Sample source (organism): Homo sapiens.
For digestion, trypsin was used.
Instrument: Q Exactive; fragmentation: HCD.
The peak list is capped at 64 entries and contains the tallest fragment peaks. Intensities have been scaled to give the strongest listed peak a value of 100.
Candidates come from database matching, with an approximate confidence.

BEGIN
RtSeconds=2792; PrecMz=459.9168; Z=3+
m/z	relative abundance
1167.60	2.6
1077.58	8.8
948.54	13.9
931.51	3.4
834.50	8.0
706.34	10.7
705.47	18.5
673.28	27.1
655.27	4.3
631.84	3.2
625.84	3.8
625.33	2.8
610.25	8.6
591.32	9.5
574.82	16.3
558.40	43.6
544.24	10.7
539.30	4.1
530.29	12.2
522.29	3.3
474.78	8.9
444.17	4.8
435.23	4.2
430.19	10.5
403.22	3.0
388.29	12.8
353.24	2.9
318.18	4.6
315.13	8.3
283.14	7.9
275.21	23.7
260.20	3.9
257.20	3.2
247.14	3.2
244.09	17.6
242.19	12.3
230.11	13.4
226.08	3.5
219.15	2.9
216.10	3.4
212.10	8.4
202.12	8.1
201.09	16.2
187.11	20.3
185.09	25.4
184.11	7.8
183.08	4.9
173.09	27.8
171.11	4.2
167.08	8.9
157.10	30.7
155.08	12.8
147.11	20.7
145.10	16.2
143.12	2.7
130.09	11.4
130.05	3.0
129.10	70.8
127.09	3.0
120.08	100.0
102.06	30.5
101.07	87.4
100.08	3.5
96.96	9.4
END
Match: (+57.02)-ATAENEFVALKK (prob. 0.90)
Mods: carbamidomethylation on the N-terminus; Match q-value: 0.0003; Observed mass: 1376.729 Da; Order not shown by the fragments: V8-A9
Ions assigned: 147.11 (y1) | 275.21 (y2) | 388.29 (y3) | 558.40 (y5) | 705.47 (y6) | 353.24 (y6(2+)) | 834.50 (y7) | 948.54 (y8) | 474.78 (y8(2+)) | 1077.58 (y9) | 539.30 (y9(2+)) | 574.82 (y10(2+)) | 625.33 (y11(2+)) | 230.11 (b2) | 430.19 (b4) | 544.24 (b5) | 673.28 (b6) | 129.10 (y1-H2O) | 130.09 (y1-NH3) | 257.20 (y2-H2O) | 530.29 (y9-H2O(2+)) | 212.10 (b2-H2O) | 283.14 (b3-H2O) | 655.27 (b6-H2O) | 101.07 (a1) | 202.12 (a2) | 143.12 (internal VA-CO) | 145.10 (internal TA-CO) | 155.08 (internal TA-H2O) | 171.11 (internal VA) | 173.09 (internal TA) | 183.08 (internal AE-H2O) | 201.09 (internal AE) | 216.10 (internal EN-CO) | 219.15 (internal FV-CO) | 226.08 (internal EN-H2O) | 242.19 (internal LK) | 244.09 (internal EN) | 247.14 (internal FV) | 315.13 (internal AEN) | 318.18 (internal FVA) | 444.17 (internal AENE) | 102.06 (imm E) | 120.08 (imm F) | 625.84 (y11(2+) iso1)